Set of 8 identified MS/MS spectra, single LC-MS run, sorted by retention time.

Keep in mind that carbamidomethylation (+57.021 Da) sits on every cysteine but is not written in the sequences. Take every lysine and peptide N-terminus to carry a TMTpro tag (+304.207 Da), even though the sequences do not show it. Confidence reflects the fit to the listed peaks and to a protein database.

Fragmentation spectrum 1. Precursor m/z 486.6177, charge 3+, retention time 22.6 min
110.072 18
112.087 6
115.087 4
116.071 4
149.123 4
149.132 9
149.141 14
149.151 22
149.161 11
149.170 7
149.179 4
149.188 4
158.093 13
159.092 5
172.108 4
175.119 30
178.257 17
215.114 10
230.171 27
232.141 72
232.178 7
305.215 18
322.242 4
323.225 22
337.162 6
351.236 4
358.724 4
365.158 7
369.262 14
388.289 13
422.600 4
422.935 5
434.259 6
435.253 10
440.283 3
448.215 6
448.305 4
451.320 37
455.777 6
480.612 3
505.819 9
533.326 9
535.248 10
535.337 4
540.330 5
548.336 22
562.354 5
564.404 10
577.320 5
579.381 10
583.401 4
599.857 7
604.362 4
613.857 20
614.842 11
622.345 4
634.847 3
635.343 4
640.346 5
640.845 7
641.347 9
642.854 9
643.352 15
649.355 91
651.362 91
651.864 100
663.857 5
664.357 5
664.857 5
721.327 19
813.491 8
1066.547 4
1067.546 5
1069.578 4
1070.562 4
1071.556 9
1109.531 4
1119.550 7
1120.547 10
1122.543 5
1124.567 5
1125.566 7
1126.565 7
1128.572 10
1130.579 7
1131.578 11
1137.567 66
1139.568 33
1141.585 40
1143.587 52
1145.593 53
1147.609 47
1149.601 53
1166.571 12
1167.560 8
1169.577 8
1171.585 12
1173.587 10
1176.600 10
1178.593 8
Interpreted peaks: 112.09 immonium R-NH3 | 158.09 y1-NH3 | 159.09 immonium W | 175.12 y1 | 215.11 y2-NH3 | 232.14 y2 | 305.22 tag ion | 369.26 b1(2+) | 448.22 y4 | 480.61 prec-H2O(3+) | 505.82 b3(2+) | 535.25 y5 | 540.33 b4-H2O(2+) | 613.86 b5(2+) | 721.33 y6
Peptide matches:
1) KWSSEGR, 0.90
Calculated mass: 1456.8284 Da
Matched intensity: 16%
Bond coverage: 5 of 6
Source protein: Inactive ADP-ribosyltransferase ARH2 (Adprhl1, Q8BGK2)
Order taken from the database: S4-E5

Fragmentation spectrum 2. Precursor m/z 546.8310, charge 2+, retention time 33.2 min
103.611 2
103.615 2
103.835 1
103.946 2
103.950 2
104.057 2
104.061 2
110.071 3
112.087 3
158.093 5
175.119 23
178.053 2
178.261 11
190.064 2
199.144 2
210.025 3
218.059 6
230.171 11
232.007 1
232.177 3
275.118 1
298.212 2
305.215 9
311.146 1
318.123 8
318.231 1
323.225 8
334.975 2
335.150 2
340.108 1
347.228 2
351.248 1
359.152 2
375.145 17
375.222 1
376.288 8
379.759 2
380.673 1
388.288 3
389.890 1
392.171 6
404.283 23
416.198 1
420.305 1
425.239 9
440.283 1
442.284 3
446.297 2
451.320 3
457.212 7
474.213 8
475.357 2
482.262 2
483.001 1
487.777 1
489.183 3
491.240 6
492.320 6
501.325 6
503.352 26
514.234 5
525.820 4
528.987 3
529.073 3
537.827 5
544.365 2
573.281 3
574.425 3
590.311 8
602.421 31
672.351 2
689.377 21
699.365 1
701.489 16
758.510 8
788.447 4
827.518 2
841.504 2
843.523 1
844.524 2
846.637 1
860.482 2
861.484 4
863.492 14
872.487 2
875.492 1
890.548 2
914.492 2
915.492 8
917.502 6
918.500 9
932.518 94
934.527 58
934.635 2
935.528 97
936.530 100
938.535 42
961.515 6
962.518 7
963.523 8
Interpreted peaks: 112.09 immonium R-NH3 | 158.09 y1-NH3 | 175.12 y1 | 298.21 internal VVV | 305.22 tag ion | 318.12 y2-NH3 | 335.15 y2 | 375.15 y3-NH3 | 376.29 a1 | 392.17 y3 | 404.28 b1 | 416.20 internal VVGC | 474.21 y4-NH3 | 475.36 a2 | 491.24 y4 | 503.35 b2 | 537.83 prec-H2O(2+) | 573.28 y5-NH3 | 574.43 a3 | 590.31 y5 | 602.42 b3 | 672.35 y6-NH3 | 689.38 y6 | 701.49 b4 | 758.51 b5
Peptide matches:
1) VVVVGCR, 0.99
Calculated mass: 1091.6446 Da
Matched intensity: 28%
Bond coverage: 6 of 6
Source protein: Quinone oxidoreductase (Cryz, P47199)
Order taken from the database: none

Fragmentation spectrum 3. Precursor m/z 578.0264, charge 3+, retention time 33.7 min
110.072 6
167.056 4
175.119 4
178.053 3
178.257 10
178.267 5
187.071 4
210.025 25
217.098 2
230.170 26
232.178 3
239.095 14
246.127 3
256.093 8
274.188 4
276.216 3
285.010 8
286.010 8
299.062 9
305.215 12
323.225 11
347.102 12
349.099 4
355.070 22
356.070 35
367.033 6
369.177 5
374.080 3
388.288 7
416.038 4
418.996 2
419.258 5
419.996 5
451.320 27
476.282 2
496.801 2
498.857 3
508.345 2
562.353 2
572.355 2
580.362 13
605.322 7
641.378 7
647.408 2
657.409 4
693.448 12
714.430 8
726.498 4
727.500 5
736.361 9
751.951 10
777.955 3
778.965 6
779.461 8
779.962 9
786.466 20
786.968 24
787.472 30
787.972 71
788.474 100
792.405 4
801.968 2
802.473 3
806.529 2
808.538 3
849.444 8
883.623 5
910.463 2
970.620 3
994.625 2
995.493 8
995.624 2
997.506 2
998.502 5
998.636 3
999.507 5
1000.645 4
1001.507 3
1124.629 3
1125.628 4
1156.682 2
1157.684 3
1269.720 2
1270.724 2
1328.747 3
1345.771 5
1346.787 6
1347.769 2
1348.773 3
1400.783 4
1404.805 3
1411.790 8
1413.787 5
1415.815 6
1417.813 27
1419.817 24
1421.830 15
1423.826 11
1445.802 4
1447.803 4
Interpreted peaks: 305.22 tag ion | 419.26 b1 | 451.32 y1 | 476.28 b2 | 498.86 y3(2+) | 572.36 prec-NH3(3+) | 605.32 b3 | 641.38 b6(2+) | 657.41 y6(2+) | 736.36 b4 | 849.44 b5 | 883.62 y2
Peptide matches:
1) NGEMIKK, 0.90
Calculated mass: 1731.0535 Da
Matched intensity: 10%
Bond coverage: 6 of 6
Order taken from the database: none

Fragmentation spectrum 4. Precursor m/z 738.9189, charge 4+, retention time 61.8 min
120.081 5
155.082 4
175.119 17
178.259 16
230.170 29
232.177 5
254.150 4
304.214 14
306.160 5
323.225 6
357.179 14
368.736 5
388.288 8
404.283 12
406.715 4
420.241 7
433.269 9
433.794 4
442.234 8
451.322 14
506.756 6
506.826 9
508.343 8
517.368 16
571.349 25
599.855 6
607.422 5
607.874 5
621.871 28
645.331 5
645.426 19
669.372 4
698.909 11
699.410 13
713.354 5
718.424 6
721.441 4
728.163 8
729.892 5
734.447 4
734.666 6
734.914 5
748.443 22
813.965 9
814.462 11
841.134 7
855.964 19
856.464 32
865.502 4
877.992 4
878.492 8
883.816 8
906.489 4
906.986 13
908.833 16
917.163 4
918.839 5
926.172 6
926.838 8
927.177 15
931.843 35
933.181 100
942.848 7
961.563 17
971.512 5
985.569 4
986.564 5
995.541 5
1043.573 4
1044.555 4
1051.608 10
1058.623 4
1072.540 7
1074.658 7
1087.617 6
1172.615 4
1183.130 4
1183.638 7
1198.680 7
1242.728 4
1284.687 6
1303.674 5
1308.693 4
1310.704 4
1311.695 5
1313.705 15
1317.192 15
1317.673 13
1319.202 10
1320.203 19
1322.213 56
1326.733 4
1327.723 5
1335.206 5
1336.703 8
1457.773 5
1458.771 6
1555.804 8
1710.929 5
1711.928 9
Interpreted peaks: 120.08 immonium F | 175.12 y1 | 254.15 internal PGV | 304.21 y2(2+) | 368.74 y3(2+) | 433.27 b1 | 506.83 b3(2+) | 571.35 b4(2+) | 607.42 y2 | 621.87 b5(2+) | 698.91 b7(2+) | 699.41 b7(2+) isotope | 734.67 prec-NH3(4+) | 734.91 prec-NH3(4+) isotope | 748.44 b8(2+) | 813.97 b9(2+) | 814.46 b9(2+) isotope | 855.96 y12(2+) | 856.46 y12(2+) isotope | 865.50 y4 | 877.99 b10(2+) | 878.49 b10(2+) isotope | 906.49 y13(2+) | 926.84 b16(3+) | 927.18 b16(3+) isotope | 1044.56 y15(2+) | 1051.61 y6 | 1198.68 y7 | 1242.73 b5 | 1326.73 y8 | 1457.77 y9 | 1458.77 y9 isotope | 1710.93 y12 | 1711.93 y12 isotope
Peptide matches:
1) QKFETPGVMQFSVEEKR, 0.99
Calculated mass: 2951.6360 Da
Matched intensity: 33%
Bond coverage: 14 of 16
Source protein: 2-oxoglutarate dehydrogenase-like, mitochondrial (Ogdhl, E9Q7L0)
Order taken from the database: P6-G7, S12-V13

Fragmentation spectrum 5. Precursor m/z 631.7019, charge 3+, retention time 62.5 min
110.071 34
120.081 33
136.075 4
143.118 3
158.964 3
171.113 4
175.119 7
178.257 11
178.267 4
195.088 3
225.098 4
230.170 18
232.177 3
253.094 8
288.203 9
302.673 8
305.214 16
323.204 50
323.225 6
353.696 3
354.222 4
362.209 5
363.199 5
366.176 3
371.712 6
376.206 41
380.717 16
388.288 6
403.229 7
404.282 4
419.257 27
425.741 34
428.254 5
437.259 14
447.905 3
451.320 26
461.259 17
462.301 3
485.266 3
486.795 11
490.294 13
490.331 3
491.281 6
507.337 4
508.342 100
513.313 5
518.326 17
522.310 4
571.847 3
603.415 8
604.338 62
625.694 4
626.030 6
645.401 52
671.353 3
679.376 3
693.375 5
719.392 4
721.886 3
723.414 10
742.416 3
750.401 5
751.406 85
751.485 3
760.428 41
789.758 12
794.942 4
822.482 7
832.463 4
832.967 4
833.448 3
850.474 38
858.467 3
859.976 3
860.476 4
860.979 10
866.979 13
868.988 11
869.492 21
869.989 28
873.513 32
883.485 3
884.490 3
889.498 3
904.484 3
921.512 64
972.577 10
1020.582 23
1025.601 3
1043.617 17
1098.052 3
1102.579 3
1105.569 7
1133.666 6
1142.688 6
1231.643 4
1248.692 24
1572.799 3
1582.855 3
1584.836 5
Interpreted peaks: 110.07 immonium H | 120.08 immonium F | 143.12 internal VA-CO | 171.11 internal VA | 195.09 internal HG | 225.10 internal DH-CO | 253.09 internal DH | 305.21 tag ion | 323.20 y3(2+) | 366.18 internal LDH | 371.71 y4-H2O(2+) | 380.72 y4(2+) | 419.26 b1 | 428.25 y5-H2O(2+) | 437.26 y5(2+) | 451.32 y1 | 462.30 a2 | 486.80 y6(2+) | 490.29 b2 | 490.33 y2-H2O | 508.34 y2 | 522.31 y7(2+) | 571.85 y8(2+) | 604.34 b3 | 625.69 prec-H2O(3+) | 626.03 prec-NH3(3+) | 645.40 y3 | 693.38 b10(2+) | 721.89 b11(2+) | 723.41 a4 | 742.42 y4-H2O | 751.41 b4 | 760.43 y4 | 822.48 a5 | 832.46 b5-H2O | 833.45 b5-NH3 | 850.47 b5 | 873.51 y5 | 904.48 b6-NH3 | 921.51 b6 | 972.58 y6 | 1020.58 b7 | 1025.60 y7-H2O | 1043.62 y7 | 1133.67 b8 | 1142.69 y8 | 1248.69 b9
Peptide matches:
1) NANFVAVLDHGK, 0.99
Calculated mass: 1892.0765 Da
Matched intensity: 69%
Bond coverage: 11 of 11
Source protein: ATP-binding cassette sub-family B member 10, mitochondrial (Abcb10, Q9JI39)
Order taken from the database: none

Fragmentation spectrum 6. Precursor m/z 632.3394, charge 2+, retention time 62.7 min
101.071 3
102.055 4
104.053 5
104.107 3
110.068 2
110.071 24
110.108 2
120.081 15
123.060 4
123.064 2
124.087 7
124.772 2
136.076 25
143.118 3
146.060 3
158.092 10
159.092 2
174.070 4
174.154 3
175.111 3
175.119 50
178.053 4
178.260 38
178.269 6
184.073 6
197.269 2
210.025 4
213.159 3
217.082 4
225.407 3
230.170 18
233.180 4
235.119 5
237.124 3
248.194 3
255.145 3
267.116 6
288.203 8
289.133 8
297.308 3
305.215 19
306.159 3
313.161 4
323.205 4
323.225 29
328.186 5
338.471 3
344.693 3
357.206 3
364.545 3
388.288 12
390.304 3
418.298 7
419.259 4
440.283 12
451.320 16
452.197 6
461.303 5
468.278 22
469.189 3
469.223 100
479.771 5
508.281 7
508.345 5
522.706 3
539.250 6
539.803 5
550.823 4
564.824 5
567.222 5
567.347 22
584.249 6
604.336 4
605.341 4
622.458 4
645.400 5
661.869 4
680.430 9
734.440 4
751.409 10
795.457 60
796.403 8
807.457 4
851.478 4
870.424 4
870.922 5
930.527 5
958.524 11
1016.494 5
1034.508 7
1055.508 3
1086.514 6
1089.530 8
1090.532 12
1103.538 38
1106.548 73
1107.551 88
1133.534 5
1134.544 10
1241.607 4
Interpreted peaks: 104.05 immonium M | 136.08 immonium Y | 158.09 y1-NH3 | 175.12 y1 | 289.13 y2-NH3 | 305.22 tag ion | 306.16 y2 | 328.19 internal VLD | 440.28 a1 | 452.20 y3-NH3 | 468.28 b1 | 469.22 y3 | 567.22 y4-NH3 | 567.35 b2 | 584.25 y4 | 680.43 b3 | 795.46 b4 | 796.40 y6 | 930.53 a5 | 958.52 b5
Peptide matches:
1) YVLDYMR, 0.99
Calculated mass: 1262.6654 Da
Matched intensity: 37%
Bond coverage: 6 of 6
Source protein: Potassium channel tetramerisation domain containing 12b (Kctd12b, Q8C7J6)
Order taken from the database: none

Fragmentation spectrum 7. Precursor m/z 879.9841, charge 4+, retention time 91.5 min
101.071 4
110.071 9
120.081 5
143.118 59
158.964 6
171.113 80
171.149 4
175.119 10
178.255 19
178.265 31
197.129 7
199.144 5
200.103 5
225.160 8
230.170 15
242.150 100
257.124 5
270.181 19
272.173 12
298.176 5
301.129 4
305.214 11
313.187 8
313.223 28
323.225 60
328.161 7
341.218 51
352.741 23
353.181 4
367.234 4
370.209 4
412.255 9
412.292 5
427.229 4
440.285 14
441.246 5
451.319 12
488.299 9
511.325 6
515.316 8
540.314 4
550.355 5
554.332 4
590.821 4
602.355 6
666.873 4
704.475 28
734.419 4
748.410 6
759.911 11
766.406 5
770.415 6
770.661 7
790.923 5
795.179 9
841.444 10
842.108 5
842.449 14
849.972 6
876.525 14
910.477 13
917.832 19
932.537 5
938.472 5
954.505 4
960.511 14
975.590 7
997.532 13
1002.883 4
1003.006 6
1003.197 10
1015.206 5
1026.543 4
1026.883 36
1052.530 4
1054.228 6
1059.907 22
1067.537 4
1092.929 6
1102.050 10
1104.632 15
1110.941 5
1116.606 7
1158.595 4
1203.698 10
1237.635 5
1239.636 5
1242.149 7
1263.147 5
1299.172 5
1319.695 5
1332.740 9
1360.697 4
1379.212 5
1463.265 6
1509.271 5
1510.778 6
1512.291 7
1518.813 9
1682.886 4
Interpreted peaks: 101.07 immonium Q | 110.07 immonium H | 175.12 y1 | 272.17 y2 | 305.21 tag ion | 352.74 y3(2+) | 488.30 y6(2+) | 602.36 y8(2+) | 666.87 y9(2+) | 704.48 y3 | 759.91 y10(2+) | 841.44 y11(2+) | 876.53 y5 | 975.59 y6 | 1003.01 y14(2+) | 1102.05 y16-NH3(2+) | 1104.63 y7 | 1158.60 y17-NH3(2+) | 1203.70 y8 | 1263.15 b20-NH3(2+) | 1332.74 y9 | 1518.81 y10
Peptide matches:
1) AVAVVAQQLLSQGEHYWEVEVGDKPR, 0.90
Calculated mass: 3515.9022 Da
Matched intensity: 19%
Bond coverage: 11 of 25
Source protein: Tripartite motif-containing protein 72 (Trim72, Q1XH17)
Order taken from the database: A1-Q12, G13-H15, G22-D23

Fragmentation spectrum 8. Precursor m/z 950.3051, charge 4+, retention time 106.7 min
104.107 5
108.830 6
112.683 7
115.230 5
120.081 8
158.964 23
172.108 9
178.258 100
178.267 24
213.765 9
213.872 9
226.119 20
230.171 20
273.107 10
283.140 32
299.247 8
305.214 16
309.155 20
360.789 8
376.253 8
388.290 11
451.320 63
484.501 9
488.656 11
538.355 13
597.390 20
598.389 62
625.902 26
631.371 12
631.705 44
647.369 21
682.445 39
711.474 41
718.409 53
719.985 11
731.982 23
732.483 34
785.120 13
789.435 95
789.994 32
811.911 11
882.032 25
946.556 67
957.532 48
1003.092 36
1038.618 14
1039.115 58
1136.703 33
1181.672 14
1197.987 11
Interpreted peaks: 120.08 immonium F | 305.21 tag ion | 451.32 y1 | 597.39 b5(2+) | 598.39 y2 | 625.90 b6(2+) | 682.45 b7(2+) | 711.47 y3 | 731.98 b8(2+) | 732.48 b8(2+) isotope | 882.03 b11(2+) | 946.56 b12(2+) | 1003.09 b13(2+) | 1038.62 b14(2+) | 1136.70 y7
Peptide matches:
1) TLKELGLVDGQELAVADVTTPQTVLFK, 0.90
Calculated mass: 3797.2012 Da
Matched intensity: 39%
Bond coverage: 12 of 26
Source protein: NEDD8-activating enzyme E1 catalytic subunit (Uba3, Q8C878)
Order taken from the database: T1-L5, D9-Q11, V15-T20, P21-V24

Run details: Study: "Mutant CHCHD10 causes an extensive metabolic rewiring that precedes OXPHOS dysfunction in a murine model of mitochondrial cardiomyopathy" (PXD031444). The sample material stems from Mus musculus. Protease: trypsin. Acquisition: HCD on Orbitrap Fusion Lumos.